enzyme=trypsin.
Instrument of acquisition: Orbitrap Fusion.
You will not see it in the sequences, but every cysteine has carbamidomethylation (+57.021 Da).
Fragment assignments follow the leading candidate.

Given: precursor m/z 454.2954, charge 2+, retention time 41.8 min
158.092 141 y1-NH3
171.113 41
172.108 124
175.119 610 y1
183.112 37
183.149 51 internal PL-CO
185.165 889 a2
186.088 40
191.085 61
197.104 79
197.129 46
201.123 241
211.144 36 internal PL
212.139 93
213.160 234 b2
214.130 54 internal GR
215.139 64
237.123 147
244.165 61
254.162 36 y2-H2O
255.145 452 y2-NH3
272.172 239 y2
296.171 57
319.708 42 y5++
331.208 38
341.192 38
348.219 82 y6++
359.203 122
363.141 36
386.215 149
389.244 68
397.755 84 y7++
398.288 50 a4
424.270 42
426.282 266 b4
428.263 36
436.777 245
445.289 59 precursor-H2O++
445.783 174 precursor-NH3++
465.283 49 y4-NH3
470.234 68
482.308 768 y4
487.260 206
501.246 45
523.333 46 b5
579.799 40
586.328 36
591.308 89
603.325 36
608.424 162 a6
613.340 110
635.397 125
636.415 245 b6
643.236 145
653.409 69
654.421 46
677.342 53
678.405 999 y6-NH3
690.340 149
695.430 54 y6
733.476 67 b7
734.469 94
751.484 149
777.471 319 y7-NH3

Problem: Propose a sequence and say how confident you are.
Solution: {"LVGRPLPR": 0.99}

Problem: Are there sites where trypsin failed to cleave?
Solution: No site was missed.

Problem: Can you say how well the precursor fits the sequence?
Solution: Compared with the calculated m/z (454.2954), the error amounts to -0.1 ppm.